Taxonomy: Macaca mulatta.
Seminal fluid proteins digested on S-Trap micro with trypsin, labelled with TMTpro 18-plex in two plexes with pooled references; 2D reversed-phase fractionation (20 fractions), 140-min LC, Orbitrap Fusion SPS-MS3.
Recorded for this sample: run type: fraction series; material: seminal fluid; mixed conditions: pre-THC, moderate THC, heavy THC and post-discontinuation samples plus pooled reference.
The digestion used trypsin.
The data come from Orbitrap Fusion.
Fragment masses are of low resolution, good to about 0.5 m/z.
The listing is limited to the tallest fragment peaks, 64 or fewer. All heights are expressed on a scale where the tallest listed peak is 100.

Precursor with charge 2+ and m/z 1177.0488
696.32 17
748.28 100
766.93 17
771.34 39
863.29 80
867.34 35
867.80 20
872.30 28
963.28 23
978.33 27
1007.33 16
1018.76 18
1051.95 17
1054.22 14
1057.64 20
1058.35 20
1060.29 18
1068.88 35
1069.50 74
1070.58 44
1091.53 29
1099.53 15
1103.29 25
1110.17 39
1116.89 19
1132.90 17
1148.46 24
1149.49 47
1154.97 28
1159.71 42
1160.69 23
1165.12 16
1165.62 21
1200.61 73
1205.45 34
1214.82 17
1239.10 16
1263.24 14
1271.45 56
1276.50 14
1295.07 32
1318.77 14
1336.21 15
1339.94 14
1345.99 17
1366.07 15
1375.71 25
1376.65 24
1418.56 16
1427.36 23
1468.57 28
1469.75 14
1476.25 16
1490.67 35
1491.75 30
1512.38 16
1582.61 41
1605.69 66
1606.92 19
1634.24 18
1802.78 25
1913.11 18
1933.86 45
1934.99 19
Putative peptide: [TMTpro]-DMGYTYLNIDDC[Carbamidomethyl]WIGGR
Conf.: firm
PTMs: a TMTpro tag on the N-terminus and carbamidomethylation on C12
Molecular formula: C97[13C]7H154N24[15N]2O32S2
Precursor error: -0.4 ppm
Share of listed intensity explained: 38%
Backbone bonds with an ion: 9 of 16
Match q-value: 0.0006
Precursor neutral mass: 2352.083 Da
Annotation: {"748.28": "y6", "863.29": "y7", "978.33": "y8", "1091.53": "y9", "1205.45": "y10", "1582.61": "y13", "1802.78": "y15", "1933.86": "y16", "771.34": "b4", "872.30": "b5", "1148.46": "b7", "1375.71": "b9", "1490.67": "b10", "1605.69": "b11", "1007.33": "a6", "1376.65": "b9 isotope", "1491.75": "b10 isotope", "1934.99": "y16 isotope"}